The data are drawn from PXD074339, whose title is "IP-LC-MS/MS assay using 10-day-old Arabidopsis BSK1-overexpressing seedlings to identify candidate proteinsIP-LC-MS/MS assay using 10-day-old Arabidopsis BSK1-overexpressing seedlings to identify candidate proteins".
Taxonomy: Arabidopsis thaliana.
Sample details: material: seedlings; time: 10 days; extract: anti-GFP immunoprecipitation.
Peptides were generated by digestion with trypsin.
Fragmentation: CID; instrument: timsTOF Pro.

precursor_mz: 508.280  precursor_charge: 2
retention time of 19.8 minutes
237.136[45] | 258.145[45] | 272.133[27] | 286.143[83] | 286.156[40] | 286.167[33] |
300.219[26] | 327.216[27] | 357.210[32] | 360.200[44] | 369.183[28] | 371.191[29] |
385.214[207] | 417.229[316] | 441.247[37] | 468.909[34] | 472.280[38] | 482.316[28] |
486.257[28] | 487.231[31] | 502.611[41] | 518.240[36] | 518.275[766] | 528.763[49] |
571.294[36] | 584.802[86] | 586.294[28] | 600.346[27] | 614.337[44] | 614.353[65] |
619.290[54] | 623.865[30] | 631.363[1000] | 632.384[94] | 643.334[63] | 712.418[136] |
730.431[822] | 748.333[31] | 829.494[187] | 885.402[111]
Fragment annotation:
  360.200 y3 +GQR
  417.229 y4 +G
  518.275 y5 +T
  631.363 y6 +L
  730.431 y7 +V
  829.494 y8 +V
  286.143 b3 +DAV
  385.214 b4 +V
  286.156 y2-NH3
  614.337 y6-NH3
  712.418 y7-H2O
  357.210 y7-NH3++
  258.145 a3
Matches:
1) DAVVLTGGQR 0.99
Formula: C42H74N14O15
Explained intensity: 76%
Cleavages seen: 6 of 9
Residues the ladder does not order: D1-A2, G8-R10